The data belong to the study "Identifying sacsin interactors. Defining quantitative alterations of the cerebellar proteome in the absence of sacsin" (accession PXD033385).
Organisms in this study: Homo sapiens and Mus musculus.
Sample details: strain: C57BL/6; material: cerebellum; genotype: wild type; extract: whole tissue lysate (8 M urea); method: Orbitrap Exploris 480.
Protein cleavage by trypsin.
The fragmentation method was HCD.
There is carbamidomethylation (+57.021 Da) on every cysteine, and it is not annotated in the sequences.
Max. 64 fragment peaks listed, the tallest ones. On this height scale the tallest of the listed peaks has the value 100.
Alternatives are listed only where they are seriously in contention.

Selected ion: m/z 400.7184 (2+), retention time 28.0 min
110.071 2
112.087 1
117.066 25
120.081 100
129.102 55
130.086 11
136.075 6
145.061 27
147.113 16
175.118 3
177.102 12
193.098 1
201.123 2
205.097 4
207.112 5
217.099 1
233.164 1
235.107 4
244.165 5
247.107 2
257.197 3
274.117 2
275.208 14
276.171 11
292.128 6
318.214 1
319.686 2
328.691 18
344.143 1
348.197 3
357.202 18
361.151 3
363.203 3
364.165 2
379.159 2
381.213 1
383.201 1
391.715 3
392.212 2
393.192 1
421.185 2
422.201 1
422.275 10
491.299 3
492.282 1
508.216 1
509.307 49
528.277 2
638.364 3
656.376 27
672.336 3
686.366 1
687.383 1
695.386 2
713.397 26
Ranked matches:
- SGFSFKK (0.99)
Mods: none; Molecular formula: C38H57N9O10; Theoretical neutral mass: 799.4228 Da; Share of listed intensity explained: 92%; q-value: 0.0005; Peptide ends: one end was not made by the enzyme; Order not fixed by the main ion series: none
Ion assignments:
117.066 a2+
120.081 imm F
129.102 y1-H2O+
130.086 y1-NH3+
145.061 b2+
147.113 y1+
177.102 int GF-CO
205.097 int GF
207.112 int FS-CO
217.099 int FS-H2O
235.107 int FS
257.197 y2-H2O+
274.117 b3-H2O+
275.208 y2+
276.171 int FK
292.128 b3+
319.686 y5-H2O++
328.691 y5++
348.197 y6-H2O++
357.202 y6++
361.151 b4-H2O+
363.203 int SFK
379.159 b4+
391.715 precursor-H2O++
422.275 y3+
491.299 y4-H2O+
492.282 y4-NH3+
508.216 b5-H2O+
509.307 y4+
638.364 y5-H2O+
656.376 y5+
695.386 y6-H2O+
713.397 y6+